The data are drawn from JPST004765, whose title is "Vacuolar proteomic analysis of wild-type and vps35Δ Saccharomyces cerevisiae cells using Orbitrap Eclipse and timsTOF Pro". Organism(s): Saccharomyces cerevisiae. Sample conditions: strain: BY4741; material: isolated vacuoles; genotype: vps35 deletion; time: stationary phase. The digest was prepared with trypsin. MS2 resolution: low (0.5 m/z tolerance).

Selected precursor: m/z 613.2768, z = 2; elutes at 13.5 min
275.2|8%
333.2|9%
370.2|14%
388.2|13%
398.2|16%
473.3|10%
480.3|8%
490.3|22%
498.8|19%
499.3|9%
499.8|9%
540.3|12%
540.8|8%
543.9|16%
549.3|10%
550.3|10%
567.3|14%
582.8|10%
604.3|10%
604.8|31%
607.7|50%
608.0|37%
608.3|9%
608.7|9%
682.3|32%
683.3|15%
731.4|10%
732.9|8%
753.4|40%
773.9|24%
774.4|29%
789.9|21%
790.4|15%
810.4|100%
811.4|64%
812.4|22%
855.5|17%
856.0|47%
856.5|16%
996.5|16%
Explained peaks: 333.2: y3; 388.2: a4; 398.2: b4-H2O; 473.3: b5; 480.3: y4; 498.8: y9^2; 549.3: y5-H2O or y10^2; 550.3: y5-NH3; 567.3: y5; 604.3: p-H2O^2; 682.3: y6; 683.3: y6 iso1; 753.4: y7; 810.4: y8; 811.4: y8 iso1; 996.5: y9
Likeliest peptide: GATWGAN[+0.9840]SFDAK, probability 0.99
Calculated mass: 1224.5411 Da
Mass error: -1.7 ppm
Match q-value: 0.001
Organism: Saccharomyces cerevisiae
Residues the ladder does not order: G1-T3, D10-K12